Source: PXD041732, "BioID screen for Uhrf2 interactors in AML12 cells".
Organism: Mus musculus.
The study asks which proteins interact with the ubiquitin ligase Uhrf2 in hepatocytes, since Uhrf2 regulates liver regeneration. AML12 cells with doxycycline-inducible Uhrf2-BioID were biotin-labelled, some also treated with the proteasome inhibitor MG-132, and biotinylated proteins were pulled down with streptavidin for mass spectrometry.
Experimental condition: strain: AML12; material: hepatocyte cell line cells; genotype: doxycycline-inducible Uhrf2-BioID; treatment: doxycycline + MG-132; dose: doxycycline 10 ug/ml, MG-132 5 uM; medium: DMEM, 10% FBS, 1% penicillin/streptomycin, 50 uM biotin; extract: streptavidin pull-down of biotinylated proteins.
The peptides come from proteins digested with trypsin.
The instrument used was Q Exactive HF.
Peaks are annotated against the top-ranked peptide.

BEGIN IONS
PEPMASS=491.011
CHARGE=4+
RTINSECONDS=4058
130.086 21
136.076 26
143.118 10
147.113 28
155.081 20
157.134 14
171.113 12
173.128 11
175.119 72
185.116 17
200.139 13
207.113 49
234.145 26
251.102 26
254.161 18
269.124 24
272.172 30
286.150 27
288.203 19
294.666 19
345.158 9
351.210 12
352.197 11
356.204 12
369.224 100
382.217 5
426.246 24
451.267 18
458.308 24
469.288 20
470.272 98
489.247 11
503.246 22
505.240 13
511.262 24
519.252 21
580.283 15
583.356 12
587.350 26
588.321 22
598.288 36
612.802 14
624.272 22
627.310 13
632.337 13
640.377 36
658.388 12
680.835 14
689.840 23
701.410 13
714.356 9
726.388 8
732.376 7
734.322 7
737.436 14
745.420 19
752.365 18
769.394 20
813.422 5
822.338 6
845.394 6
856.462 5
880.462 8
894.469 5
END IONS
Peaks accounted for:
- y1, 175.12
- y2, 272.17
- y3, 369.22
- y3 2+, 185.12
- y4, 470.27
- y5, 583.36
- y6, 640.38
- y7, 737.44
- b2, 286.15
- b4, 511.26
- b5, 598.29
- b7, 752.37
- b8, 880.46
- b11 2+, 612.80
- b13 2+, 689.84
- y2-H2O, 254.16
- y3-NH3, 352.20
- b2-NH3, 269.12
- b5-H2O, 580.28
- b13-H2O 2+, 680.84
- internal GI-CO, 143.12
- internal PG, 155.08
- internal GI, 171.11
- internal RPQ, 382.22
- internal PGKQES, 627.31
Possible identities:
1. ERPQSPGKQESPGITPPR 0.99
Modifications: none
Calculated monoisotopic mass: 1960.0126 Da
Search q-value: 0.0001
Protein match: Proliferation marker protein Ki-67 (Mki67, E9PVX6)
Protein positions: 513-530
Neutral mass: 1960.015 Da
Order not shown by the fragments: E1-R2, P3-Q4, P6-G7, Q9-S11